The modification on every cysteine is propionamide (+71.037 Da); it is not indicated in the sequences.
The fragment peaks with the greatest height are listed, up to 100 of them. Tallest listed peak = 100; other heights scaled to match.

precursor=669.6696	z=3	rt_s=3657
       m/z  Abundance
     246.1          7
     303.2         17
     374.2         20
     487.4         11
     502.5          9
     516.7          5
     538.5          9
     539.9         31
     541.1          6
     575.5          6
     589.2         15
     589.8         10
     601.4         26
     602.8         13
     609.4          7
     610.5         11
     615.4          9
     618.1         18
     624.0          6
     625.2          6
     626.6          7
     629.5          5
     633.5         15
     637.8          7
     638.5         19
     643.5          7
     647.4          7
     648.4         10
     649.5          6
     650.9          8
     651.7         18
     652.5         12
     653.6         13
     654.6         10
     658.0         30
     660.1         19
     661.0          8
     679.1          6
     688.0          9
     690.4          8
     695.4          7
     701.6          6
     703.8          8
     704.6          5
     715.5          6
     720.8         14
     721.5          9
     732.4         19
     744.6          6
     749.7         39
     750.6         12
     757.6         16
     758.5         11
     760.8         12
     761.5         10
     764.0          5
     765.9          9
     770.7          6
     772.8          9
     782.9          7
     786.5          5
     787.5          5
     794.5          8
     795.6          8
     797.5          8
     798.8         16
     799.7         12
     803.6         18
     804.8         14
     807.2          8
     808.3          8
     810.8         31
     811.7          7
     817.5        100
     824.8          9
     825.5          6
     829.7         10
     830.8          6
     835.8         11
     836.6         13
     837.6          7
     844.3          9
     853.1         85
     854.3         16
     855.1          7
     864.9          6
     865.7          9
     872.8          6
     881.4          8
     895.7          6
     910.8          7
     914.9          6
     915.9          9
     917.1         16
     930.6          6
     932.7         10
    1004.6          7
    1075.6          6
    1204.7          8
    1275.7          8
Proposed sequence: LSVYGLQNEAEAMNLAGAR, confident
PTMs: none
Theoretical neutral mass: 2005.9891 Da
Matched intensity: 38%
Cleavages seen: 12 of 18
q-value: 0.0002
Neutral mass: 2005.987 Da
Annotated peaks: 817.5: b15++ | 853.1: b16++ | 601.4: y6 | 374.2: y4 | 638.5: b12++ | 732.4: y7 | 803.6: y8 | 303.2: y3 | 917.1: b18++ | 633.5: b6 | 760.8: b14++ | 487.4: y5 | 932.7: y9 | 761.5: b7 | 538.5: b10++ | 502.5: y10++ | 772.8: y15++ | 688.0: y13++ | 1275.7: b12 | 1204.7: b11 | 1004.6: b9 | 715.5: y7-NH3 | 1075.6: b10 | 624.0: y12++ | 786.5: y8-NH3

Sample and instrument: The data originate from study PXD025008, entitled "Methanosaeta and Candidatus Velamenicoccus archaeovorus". For digestion, trypsin was used. Note that the data were acquired on LTQ Orbitrap Velos with CID fragmentation. Low-resolution MS/MS; allow 0.5 m/z on fragment masses.